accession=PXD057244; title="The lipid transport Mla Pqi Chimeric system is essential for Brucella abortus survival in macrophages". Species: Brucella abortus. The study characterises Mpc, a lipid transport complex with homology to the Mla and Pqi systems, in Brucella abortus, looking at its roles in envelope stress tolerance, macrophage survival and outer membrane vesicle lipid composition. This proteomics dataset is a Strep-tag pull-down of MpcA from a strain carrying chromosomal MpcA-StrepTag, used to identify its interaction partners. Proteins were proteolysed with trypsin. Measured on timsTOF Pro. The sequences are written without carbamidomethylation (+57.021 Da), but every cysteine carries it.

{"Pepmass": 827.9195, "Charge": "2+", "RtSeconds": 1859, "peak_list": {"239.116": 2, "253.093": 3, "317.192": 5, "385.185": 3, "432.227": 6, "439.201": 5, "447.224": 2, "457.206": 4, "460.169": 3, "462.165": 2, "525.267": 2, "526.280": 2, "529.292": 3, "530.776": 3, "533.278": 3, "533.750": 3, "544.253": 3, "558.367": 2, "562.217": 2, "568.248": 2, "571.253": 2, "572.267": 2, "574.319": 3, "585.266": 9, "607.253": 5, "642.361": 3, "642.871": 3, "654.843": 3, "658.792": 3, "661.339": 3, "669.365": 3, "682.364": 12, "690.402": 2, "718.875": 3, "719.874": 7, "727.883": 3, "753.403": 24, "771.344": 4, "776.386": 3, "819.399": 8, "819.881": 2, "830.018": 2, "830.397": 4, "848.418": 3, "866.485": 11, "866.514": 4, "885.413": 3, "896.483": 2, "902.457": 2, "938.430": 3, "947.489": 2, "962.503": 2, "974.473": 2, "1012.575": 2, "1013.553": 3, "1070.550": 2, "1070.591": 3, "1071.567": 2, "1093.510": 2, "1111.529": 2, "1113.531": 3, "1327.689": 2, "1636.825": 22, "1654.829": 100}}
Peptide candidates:
1) EAQQQGFLAHIDAAR [99%]
Chemical formula: C71H111N23O23
Mass error: +1.3 ppm
Matched intensity: 60%
Backbone bonds with an ion: 9 of 14
From protein: Hydrolase, TatD family (BruAb1_1002, Q57DD2)
Organism: Brucella abortus
Peak labels: y3 317.192, y4 432.227, y6 682.364, y7 753.403, y8 866.485, y9 1013.553, y10 1070.591, y13^2 727.883, b4 457.206, b5 585.266, y12-18^2 654.843, y13-18^2 718.875, b4-18 439.201, b7-18 771.344, b8-17 885.413, b10-17 1093.510, prec-17^2 819.399, prec 1654.829, internal QQQ 385.185